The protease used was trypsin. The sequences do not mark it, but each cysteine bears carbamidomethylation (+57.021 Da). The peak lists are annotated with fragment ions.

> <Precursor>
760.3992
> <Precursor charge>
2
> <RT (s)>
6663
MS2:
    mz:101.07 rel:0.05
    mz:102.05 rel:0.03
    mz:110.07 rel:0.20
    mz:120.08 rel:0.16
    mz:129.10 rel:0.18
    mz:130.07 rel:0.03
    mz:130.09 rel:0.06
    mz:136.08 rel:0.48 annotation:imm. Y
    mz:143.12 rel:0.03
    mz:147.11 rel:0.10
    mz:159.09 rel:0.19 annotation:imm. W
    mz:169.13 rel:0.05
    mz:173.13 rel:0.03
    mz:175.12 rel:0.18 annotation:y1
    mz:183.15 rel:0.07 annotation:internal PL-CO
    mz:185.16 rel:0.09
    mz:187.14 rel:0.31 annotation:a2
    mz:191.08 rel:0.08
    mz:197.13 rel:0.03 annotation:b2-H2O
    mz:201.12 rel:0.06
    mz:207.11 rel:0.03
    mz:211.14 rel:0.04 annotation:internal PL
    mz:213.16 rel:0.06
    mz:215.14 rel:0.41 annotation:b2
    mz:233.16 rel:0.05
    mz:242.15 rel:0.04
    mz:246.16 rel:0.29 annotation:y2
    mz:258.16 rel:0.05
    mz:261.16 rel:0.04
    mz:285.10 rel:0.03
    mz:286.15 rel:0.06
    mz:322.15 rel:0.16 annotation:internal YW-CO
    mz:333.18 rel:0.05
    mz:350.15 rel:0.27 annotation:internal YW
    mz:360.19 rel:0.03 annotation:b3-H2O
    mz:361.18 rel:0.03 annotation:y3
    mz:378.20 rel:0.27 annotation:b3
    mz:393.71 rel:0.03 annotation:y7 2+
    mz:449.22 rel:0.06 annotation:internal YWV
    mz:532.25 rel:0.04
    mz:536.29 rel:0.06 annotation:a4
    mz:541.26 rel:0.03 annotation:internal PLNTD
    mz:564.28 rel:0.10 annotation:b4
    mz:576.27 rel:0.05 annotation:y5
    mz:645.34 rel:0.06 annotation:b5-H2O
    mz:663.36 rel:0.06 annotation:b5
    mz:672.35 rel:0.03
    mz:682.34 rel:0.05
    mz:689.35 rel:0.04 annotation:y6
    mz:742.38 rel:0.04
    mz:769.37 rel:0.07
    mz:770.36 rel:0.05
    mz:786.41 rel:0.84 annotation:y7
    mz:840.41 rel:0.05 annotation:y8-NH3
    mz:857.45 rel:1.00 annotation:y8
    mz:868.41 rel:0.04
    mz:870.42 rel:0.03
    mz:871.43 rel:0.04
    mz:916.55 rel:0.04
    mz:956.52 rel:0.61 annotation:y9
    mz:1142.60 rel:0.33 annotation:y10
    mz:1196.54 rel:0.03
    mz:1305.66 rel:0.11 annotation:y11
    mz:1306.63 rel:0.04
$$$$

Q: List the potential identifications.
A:
#1 TLYWVAPLNTDAR 0.99

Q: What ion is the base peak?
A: The ion observed at m/z 857.45 is y8. It represents the last 8 residues (APLNTDAR), charge 1+.

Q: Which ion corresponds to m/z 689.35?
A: The peak at m/z 689.35 belongs to y6, i.e. the last 6 residues (LNTDAR), charge 1+.

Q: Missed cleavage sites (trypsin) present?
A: No, none.